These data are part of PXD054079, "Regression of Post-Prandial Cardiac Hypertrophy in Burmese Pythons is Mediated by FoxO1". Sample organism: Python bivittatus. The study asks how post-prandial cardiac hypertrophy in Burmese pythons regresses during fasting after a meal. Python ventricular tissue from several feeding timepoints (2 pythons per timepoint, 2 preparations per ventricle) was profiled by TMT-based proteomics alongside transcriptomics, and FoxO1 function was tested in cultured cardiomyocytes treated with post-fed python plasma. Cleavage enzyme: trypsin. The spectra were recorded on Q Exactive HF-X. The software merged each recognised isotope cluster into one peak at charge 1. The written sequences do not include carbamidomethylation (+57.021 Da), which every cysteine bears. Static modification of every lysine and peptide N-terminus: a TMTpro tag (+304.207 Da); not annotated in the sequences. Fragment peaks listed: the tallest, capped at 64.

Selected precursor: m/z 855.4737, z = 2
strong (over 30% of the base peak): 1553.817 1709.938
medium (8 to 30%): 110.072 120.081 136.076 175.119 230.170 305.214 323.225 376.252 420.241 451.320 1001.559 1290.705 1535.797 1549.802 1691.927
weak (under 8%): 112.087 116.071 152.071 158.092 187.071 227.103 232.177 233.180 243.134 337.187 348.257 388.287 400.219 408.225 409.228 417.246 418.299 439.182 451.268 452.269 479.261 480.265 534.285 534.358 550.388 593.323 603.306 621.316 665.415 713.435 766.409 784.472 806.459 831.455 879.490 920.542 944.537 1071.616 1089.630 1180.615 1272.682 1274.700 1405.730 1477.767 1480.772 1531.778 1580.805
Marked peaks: none
Putative peptide: unassigned